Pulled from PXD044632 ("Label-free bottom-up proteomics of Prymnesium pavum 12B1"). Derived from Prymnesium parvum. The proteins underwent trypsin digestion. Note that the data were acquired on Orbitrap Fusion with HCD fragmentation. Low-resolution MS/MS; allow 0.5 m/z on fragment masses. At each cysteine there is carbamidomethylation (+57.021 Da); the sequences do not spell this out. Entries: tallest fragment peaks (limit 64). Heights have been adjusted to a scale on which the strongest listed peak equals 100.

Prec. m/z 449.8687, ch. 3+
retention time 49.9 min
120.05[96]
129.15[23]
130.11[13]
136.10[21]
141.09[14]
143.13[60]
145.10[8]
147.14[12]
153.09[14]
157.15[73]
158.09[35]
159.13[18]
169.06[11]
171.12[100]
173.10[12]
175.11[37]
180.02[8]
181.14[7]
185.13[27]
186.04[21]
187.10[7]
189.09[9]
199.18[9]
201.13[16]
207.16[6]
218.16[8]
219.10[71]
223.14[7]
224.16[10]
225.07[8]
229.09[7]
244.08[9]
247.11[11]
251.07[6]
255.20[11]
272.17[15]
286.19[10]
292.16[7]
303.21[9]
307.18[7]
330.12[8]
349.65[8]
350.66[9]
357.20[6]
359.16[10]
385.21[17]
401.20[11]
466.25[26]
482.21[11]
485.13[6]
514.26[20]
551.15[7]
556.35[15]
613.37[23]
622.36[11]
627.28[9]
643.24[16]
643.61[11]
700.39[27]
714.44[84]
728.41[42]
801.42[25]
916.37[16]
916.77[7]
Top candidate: DMNADTSFYKR, probability 0.99
Modifications: none | Calculated mass: 1346.5925 Da | Error: -6.1 ppm | Matched intensity: 41% | Cleavages seen: 9 of 10 | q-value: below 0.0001 | Protein match: V-type proton ATPase subunit a (AB1Y20_021583, A0AB34JLY0) | Protein positions: 39-49 | Taxon: Prymnesium parvum
Peaks accounted for:
120.05 immonium F
136.10 immonium Y
157.15 y1-H2O
175.11 y1
219.10 a2
229.09 b2-H2O
247.11 b2
286.19 y2-NH3
303.21 y2
307.18 y4^2
330.12 y8^3
350.66 y5^2
359.16 b7-H2O^2
401.20 y6^2
466.25 y3
514.26 b9-H2O^2
551.15 y9^2
613.37 y4
700.39 y5
801.42 y6
916.37 y7